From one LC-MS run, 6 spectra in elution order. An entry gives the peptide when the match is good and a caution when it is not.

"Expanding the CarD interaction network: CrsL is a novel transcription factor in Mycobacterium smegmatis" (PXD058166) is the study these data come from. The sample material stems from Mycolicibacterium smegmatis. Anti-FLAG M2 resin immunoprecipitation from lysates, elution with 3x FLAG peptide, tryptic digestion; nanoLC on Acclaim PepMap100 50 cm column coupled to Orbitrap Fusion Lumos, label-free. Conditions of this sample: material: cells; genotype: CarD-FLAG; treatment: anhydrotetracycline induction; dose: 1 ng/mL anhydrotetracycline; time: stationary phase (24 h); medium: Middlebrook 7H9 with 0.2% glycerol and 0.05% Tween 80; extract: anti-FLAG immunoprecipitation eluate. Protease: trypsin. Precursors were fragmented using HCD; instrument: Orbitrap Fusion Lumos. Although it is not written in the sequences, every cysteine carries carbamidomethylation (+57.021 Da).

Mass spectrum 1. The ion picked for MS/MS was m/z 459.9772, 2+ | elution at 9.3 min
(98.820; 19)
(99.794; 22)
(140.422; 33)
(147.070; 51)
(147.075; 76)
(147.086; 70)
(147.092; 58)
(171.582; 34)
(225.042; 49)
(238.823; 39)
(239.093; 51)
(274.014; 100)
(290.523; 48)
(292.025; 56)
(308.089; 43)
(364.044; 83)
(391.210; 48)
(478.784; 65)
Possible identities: none found
Observed mass: 917.940 Da

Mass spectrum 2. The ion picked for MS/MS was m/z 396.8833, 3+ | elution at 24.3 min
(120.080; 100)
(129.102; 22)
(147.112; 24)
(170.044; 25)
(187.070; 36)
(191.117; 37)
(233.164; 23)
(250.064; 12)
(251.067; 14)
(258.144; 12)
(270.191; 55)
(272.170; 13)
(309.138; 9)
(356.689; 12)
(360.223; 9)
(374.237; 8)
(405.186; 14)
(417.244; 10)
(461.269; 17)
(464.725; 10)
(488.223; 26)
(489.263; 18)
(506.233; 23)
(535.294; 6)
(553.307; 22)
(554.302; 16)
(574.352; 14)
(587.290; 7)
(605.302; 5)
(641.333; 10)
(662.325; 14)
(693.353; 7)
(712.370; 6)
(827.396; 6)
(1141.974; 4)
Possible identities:
- RLPEGFDVQK [95%]
Chemical formula: C53H85N15O16; Error: -1.5 ppm; Share of listed intensity explained: 42%; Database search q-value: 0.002; From protein: FAD-containing monooxygenase EthA (ethA, A0R665); Species: Mycolicibacterium smegmatis; Observed mass: 1187.628 Da
Peak annotations: 120.080 -> imm(F), 270.191 -> b2, 147.112 -> y1, 553.307 -> b5, 129.102 -> y1-18, 489.263 -> y4, 258.144 -> y2-17, 374.237 -> y3, 693.353 -> y6, 535.294 -> b5-18

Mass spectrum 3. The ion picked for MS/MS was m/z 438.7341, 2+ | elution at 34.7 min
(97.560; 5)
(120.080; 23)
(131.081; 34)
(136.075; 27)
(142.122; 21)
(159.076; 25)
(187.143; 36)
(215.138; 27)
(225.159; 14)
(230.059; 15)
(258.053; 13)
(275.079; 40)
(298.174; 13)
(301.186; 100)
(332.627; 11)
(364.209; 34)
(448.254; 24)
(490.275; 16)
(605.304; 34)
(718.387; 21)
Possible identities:
- SALDMALR [75%]
Observed mass: 875.454 Da
Peak annotations: 605.304 -> y5, 131.081 -> a2, 159.076 -> b2, 718.387 -> y6, 490.275 -> y4

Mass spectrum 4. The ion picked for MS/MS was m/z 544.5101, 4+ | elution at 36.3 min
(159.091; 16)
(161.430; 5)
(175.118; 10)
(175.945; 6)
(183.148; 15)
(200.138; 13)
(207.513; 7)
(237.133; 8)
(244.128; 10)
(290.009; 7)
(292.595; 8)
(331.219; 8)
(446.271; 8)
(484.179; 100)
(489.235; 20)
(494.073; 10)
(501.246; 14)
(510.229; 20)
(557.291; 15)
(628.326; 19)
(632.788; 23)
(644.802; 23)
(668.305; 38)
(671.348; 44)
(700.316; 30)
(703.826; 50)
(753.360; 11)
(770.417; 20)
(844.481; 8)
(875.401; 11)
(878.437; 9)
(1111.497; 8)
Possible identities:
- KDEAIAMQGQEVYDRYMK [90%]
Chemical formula: C93H147N25O31S2; Error: -1.1 ppm; Share of listed intensity explained: 18%; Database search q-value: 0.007; From protein: Methoxy mycolic acid synthase 1 (MSMEG_0913, A0QQX8); Species: Mycolicibacterium smegmatis; Observed mass: 2174.011 Da
Peak annotations: 700.316 -> y11-17^2, 644.802 -> y10^2, 628.326 -> b6, 557.291 -> b5, 875.401 -> y6, 244.128 -> b2

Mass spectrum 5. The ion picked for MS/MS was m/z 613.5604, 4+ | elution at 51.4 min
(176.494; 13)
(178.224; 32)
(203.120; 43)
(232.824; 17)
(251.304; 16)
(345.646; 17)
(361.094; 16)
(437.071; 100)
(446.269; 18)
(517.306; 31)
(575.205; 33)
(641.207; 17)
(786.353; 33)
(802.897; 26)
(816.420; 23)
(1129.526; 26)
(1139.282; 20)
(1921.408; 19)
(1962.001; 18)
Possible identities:
- VMFNELLPKSYPFVNEQMHK [60%]
Observed mass: 2450.212 Da
Peak annotations: 203.120 -> a2, 786.353 -> y6, 802.897 -> y13^2, 1129.526 -> y9

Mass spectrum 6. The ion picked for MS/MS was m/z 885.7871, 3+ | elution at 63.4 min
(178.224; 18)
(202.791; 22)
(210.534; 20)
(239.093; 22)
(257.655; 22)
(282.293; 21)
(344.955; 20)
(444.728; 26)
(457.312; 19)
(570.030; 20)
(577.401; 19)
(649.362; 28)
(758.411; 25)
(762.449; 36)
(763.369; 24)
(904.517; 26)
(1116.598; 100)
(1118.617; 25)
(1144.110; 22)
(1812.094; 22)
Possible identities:
- WNDPAIAGLNEGTSLPDAAITPIYR [60%]
Observed mass: 2654.339 Da
Peak annotations: 1116.598 -> y10, 762.449 -> y6, 649.362 -> y5, 904.517 -> y8